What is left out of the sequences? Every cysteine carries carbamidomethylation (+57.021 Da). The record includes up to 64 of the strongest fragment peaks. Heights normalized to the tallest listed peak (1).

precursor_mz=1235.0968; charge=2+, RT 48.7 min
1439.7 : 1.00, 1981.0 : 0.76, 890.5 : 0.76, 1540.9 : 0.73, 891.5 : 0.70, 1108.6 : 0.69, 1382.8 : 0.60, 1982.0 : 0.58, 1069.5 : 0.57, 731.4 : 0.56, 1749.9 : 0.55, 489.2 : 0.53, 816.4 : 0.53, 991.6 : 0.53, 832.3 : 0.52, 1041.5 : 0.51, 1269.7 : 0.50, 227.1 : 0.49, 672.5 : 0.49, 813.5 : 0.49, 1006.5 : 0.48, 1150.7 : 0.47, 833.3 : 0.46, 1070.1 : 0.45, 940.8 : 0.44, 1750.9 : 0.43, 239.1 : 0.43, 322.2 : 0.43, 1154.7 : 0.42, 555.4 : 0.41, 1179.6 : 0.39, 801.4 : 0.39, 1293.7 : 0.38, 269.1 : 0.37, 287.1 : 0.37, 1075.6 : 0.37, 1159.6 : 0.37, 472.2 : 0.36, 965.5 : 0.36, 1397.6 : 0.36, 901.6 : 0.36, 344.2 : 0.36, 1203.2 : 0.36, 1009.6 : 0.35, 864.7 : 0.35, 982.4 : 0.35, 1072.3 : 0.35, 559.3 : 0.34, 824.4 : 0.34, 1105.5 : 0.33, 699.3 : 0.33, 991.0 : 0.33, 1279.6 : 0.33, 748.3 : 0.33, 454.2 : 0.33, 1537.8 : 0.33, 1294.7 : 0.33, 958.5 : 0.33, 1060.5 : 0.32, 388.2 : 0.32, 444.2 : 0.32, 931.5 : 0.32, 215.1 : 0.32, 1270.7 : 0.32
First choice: SDNATPETITGLDIEVNYVDFR
ID confidence: firm
Runners-up: n/a
Modified residues: none
Chemical formula: C107H165N27O40
Calculated mass: 2468.1707 Da
Error: +3.4 ppm
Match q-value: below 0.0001
Species: Nitrosopumilus maritimus
Precursor neutral mass: 2468.179 Da
Residues whose order the peaks leave open: S1-A4, P6-T8, E15-V16, Y18-D20, F21-R22
Fragment matches:
1439.7 : 1.00 "y12", 1981.0 : 0.76 "y17", 890.5 : 0.76 "?", 1540.9 : 0.73 "y13", 891.5 : 0.70 "?", 1108.6 : 0.69 "?", 1382.8 : 0.60 "y11", 1982.0 : 0.58 "y17 13C", 1069.5 : 0.57 "b11-H2O", 731.4 : 0.56 "?", 1749.9 : 0.55 "?", 489.2 : 0.53 "b5", 816.4 : 0.53 "b8", 991.6 : 0.53 "?", 832.3 : 0.52 "?", 1041.5 : 0.51 "y8", 1269.7 : 0.50 "y10", 227.1 : 0.49 "?", 672.5 : 0.49 "?", 813.5 : 0.49 "y6", 1006.5 : 0.48 "?", 1150.7 : 0.47 "?", 833.3 : 0.46 "?", 1070.1 : 0.45 "?", 940.8 : 0.44 "?", 1750.9 : 0.43 "?", 239.1 : 0.43 "?", 322.2 : 0.43 "y2", 1154.7 : 0.42 "y9", 555.4 : 0.41 "?", 1179.6 : 0.39 "?", 801.4 : 0.39 "?", 1293.7 : 0.38 "?", 269.1 : 0.37 "?", 287.1 : 0.37 "?", 1075.6 : 0.37 "?", 1159.6 : 0.37 "?", 472.2 : 0.36 "b5-NH3", 965.5 : 0.36 "?", 1397.6 : 0.36 "?", 901.6 : 0.36 "?", 344.2 : 0.36 "?", 1203.2 : 0.36 "?", 1009.6 : 0.35 "?", 864.7 : 0.35 "?", 982.4 : 0.35 "?", 1072.3 : 0.35 "?", 559.3 : 0.34 "?", 824.4 : 0.34 "?", 1105.5 : 0.33 "?", 699.3 : 0.33 "y5", 991.0 : 0.33 "y17²⁺", 1279.6 : 0.33 "?", 748.3 : 0.33 "?", 454.2 : 0.33 "?", 1537.8 : 0.33 "?", 1294.7 : 0.33 "?", 958.5 : 0.33 "?", 1060.5 : 0.32 "?", 388.2 : 0.32 "b4", 444.2 : 0.32 "?", 931.5 : 0.32 "?", 215.1 : 0.32 "?", 1270.7 : 0.32 "y10 13C"

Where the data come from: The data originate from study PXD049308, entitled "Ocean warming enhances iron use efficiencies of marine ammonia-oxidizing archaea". The sample is from Nitrosopumilus maritimus SCM1. The study asks how growth temperature and iron availability interact to shape iron requirements and iron use efficiency in the marine ammonia-oxidizing archaeon Nitrosopumilus maritimus SCM1. Cultures were grown at 23, 27 and 32 °C under low-iron (250 nM) and high-iron (1.25 µM) conditions, and whole-cell proteomes were compared. The sample: strain: SCM1; material: whole cells; medium: trace metal clean medium with 1 mM ammonia. Cleavage enzyme: trypsin. For these measurements the instrument was Orbitrap Fusion. Low-resolution MS/MS; allow 0.5 m/z on fragment masses.